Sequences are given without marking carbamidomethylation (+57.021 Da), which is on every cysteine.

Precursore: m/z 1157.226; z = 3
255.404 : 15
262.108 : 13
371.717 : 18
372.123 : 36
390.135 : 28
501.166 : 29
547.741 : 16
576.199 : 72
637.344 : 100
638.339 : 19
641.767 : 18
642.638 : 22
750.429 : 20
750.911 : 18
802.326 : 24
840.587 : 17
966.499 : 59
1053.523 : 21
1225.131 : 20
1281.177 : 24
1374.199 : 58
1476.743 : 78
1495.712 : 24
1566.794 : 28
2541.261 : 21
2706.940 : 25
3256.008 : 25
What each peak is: 637.34 [y5+] | 750.43 [y6+ +L] | 966.50 [y8+ +SE] | 1566.79 [y14+] | 1281.18 [y23++] | 1374.20 [y25++ +GE] | 390.14 [b3+ +[Acetyl]-MDT] | 576.20 [b5+ +EG] | 372.12 [b3-H2O+] | 501.17 [b4-H2O+]
Proposed peptide: [Acetyl]-MDTEGFGELLQQAEQLAAETEGISELPHVER
Confidence: 0.90
Modified residues: acetylation on the N-terminus
Formula: C148H233N39O55S
Calculated monoisotopic mass: 3468.6355 Da
Share of listed intensity explained: 53%
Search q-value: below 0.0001
Taxon: Mus musculus
Measured neutral mass: 3468.656 Da
Stretches of unproven order: M1-T3, E4-G5, G7-E8, L9-A17, A18-I23, S24-E25, P27-R31

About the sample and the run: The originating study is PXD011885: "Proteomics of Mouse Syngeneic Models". Origin (species): Mus musculus. Recorded for this sample: strain: EL4; tumor type: T cell lymphoma; extract: membrane-enriched fraction. Digestion was done with trypsin. The spectra come from Q Exactive, and fragmentation was by HCD.